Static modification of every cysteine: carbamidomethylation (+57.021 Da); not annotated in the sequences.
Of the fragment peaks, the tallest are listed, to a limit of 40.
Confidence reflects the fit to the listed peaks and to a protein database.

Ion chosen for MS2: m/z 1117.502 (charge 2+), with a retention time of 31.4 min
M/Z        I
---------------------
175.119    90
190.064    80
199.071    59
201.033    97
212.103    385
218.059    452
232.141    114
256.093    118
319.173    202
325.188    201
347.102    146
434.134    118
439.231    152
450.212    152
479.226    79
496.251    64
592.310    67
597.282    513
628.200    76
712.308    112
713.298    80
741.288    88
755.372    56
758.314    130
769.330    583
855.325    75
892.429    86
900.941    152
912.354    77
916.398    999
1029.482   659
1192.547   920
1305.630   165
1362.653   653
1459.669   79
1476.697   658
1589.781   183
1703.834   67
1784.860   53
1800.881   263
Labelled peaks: 175.119 is y1 +R; 232.141 is y2 +G; 319.173 is y3 +S; 450.212 is y4 +M; 597.282 is y5 +F; 712.308 is y6 +D; 769.330 is y7 +G; 916.398 is y8 +F; 1029.482 is y9 +I; 1192.547 is y10 +Y; 1305.630 is y11 +L; 1362.653 is y12 +G; 1476.697 is y13 +N; 1589.781 is y14 +L; 1703.834 is y15 +N; 1800.881 is y16 +P; 900.941 is y16^2; 218.059 is b2 +GC; 347.102 is b3 +E; 434.134 is b4 +S; 758.314 is b7 +PNL; 1459.669 is y13-17; 892.429 is y16-17^2; 628.200 is b6-17; 741.288 is b7-17; 855.325 is b8-17; 912.354 is b9-17; 190.064 is a2; 212.103 is int(PN); 325.188 is int(PNL); 439.231 is int(PNLN); 496.251 is int(PNLNG)
Interpretation: GCESPNLNGLYIFGDFMSGR 99%
Modified residues: only the fixed ones
Explained intensity: 93%
Bond coverage: 18 of 19
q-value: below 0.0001
From protein: HHIP-like protein 2 (HHIPL2, Q6UWX4)
Residues: 508-527
Order taken from the database: G1-C2

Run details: The analysed material came from Homo sapiens. Sample details: material: ancient tooth. Proteins were proteolysed with trypsin. Data were collected on Orbitrap Exploris 480.